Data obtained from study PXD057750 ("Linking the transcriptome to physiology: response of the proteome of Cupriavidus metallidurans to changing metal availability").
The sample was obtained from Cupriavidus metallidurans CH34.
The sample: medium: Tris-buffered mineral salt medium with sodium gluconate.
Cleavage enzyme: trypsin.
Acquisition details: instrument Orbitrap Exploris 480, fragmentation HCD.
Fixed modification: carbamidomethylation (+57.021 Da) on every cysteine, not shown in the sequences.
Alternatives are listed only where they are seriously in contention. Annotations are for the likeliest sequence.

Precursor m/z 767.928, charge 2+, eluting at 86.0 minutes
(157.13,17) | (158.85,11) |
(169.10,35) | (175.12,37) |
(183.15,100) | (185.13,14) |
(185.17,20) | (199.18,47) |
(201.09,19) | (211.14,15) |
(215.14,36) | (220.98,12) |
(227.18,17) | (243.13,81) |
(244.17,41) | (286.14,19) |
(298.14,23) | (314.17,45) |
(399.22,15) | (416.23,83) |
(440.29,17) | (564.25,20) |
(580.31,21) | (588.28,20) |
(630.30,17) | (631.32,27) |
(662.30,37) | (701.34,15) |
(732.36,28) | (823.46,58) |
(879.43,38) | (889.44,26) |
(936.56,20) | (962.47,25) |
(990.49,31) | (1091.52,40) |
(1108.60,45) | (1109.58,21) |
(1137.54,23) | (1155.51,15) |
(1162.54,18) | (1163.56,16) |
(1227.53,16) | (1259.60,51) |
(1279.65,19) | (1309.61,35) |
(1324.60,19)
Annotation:
215.14  a2
243.13  b2
244.17  y2
286.14  int. LGD
314.17  b3
399.22  int. LGDL
440.29  y4
823.46  y8
936.56  y9
1108.60  y11
Hits:
  LEALGDLPQGTPVPK, probability 99%
Elemental formula: C69H115N17O22 | Calculated mass: 1533.8403 Da | Bonds covered: 7 of 14 | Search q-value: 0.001 | Species: Cupriavidus metallidurans | Observed mass: 1533.841 Da